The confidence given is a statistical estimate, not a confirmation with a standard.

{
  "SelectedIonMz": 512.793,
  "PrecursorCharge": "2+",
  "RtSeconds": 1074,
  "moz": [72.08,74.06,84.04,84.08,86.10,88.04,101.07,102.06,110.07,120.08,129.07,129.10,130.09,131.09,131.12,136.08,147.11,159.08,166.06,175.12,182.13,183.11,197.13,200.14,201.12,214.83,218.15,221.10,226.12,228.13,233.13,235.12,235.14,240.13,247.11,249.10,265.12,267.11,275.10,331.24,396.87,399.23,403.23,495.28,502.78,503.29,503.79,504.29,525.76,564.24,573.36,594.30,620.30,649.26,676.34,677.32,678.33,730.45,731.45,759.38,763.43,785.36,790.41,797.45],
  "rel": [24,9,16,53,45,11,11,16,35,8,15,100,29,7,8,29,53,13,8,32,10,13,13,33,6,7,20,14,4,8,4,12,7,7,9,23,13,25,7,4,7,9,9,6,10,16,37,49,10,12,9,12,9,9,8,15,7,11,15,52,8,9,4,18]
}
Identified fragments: [(129.10, "y1-18"), (84.08, "immonium K-17"), (147.11, "y1"), (86.10, "immonium L/I"), (503.79, "precursor-18^2+"), (110.07, "immonium H"), (200.14, "a2"), (130.09, "y1-17"), (72.08, "immonium V"), (218.15, "y2"), (797.45, "y7"), (102.06, "immonium E"), (84.04, "immonium E-18"), (677.32, "b6-17"), (564.24, "b5-17"), (101.07, "a1"), (573.36, "y5"), (399.23, "y7^2+"), (676.34, "b6-18"), (228.13, "b2"), (201.12, "y2-17"), (790.41, "b7-17"), (331.24, "y3")]
Top candidate: QVSHEILAK 0.99
Modified residues: none | Molecular formula: C45H77N13O14 | Calculated monoisotopic mass: 1023.5713 Da | Explained intensity: 51% | Bonds covered: 5 of 8 | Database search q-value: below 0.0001

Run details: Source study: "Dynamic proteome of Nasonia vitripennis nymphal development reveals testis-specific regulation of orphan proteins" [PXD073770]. Taxonomy: Nasonia vitripennis. Proteolytic enzyme: trypsin. The instrument used was Q Exactive HF.